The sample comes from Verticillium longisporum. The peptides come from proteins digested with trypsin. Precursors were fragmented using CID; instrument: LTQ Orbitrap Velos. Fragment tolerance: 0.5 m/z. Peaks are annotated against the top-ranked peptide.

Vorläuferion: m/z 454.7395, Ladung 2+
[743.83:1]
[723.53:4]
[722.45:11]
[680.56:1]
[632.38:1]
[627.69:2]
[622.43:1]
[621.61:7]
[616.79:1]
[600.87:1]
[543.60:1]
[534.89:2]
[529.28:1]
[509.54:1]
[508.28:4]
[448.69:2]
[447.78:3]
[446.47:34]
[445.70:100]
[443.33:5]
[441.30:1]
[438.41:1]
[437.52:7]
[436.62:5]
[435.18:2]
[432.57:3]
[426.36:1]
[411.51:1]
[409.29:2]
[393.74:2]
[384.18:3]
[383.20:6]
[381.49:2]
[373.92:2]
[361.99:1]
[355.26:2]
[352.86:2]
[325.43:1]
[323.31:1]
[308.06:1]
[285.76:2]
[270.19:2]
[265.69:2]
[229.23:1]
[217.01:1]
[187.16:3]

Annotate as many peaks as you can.
| m/z | ion |
|---|---|
| 508.28 | y4 |
| 621.61 | y5 |
| 722.45 | y6 |
| 187.16 | b2 |
| 383.20 | b4-H2O |
| 445.70 | precursor-H2O 2+ |
| 622.43 | y5 isotope |
| 723.53 | y6 isotope |

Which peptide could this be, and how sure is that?
ADTIDFVK
Match probability: 0.99